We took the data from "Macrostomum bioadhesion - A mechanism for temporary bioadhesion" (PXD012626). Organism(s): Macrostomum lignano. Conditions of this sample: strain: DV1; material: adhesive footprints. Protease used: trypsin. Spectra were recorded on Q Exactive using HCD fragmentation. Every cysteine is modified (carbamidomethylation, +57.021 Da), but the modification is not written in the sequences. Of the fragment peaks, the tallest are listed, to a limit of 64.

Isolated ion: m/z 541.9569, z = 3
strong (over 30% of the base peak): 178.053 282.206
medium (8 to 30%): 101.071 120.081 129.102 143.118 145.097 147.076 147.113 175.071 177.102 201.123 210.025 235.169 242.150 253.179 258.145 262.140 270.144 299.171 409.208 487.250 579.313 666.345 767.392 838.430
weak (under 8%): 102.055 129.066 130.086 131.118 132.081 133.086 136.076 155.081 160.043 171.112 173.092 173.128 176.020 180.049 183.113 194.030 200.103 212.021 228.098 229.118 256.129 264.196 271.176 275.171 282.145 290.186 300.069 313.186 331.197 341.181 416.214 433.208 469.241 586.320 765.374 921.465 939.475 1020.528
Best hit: SSIQAVVTATSGIFDK
Chance of being right: 99%
Alternative assignments: -
Precursor mass error: -1.6 ppm
Matched intensity: 38%
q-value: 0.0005
Observed mass: 1622.849 Da
Residues the ladder does not order: I3-Q4, G12-I13
Assignments:
  147.113 y1+
  262.140 y2+
  409.208 y3+
  579.313 y5+
  666.345 y6+
  767.392 y7+
  838.430 y8+
  939.475 y9+
  175.071 b2+
  416.214 b4+
  487.250 b5+
  586.320 b6+
  129.102 y1-H2O+
  130.086 y1-NH3+
  921.465 y9-H2O+
  1020.528 y10-H2O+
  270.144 b3-H2O+
  469.241 b5-H2O+
  147.076 a2+
  258.145 int. SGI
  299.171 int. QAV
  313.186 int. IQA
  433.208 int. GIFD
  101.071 imm(Q)
  120.081 imm(F)